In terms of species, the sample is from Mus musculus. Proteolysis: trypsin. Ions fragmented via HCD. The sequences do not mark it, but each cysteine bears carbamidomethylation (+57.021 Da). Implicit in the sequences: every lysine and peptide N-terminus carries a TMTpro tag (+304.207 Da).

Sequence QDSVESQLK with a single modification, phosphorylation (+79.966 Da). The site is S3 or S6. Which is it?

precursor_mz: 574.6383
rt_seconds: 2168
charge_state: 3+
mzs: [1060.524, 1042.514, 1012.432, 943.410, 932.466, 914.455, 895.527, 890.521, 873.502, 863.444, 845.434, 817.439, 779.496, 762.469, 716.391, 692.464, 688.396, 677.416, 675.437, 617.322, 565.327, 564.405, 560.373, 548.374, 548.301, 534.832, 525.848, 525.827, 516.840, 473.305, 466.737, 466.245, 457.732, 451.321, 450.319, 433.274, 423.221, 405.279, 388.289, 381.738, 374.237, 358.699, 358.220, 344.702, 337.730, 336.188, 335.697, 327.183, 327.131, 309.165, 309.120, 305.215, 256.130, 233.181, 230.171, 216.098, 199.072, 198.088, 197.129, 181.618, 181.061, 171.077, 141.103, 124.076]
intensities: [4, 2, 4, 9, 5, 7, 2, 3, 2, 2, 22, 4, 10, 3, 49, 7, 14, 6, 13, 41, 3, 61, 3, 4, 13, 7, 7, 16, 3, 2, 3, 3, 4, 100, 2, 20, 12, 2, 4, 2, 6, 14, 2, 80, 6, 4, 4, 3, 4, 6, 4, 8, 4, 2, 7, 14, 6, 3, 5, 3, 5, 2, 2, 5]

Localized to S3: QDS[Phospho]VESQLK. On the basis of y4 at 779.496 and b5 at 943.410, the site that fits is S3, not S6.

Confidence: 0.99
Assignments:
mz,ion
451.321,y1
564.405,y2
692.464,y3
779.496,y4
433.274,b1
548.301,b2
943.410,b5
675.437,y3-NH3
762.469,y4-NH3
381.738,y4-NH3^2
890.521,y5-H2O
617.322,b3-H3PO4
716.391,b4-H3PO4
845.434,b5-H3PO4
932.466,b6-H3PO4
1012.432,b6-H2O
1060.524,b7-H3PO4
405.279,a1
198.088,internal SQ-H2O
216.098,internal SQ
305.215,intact tag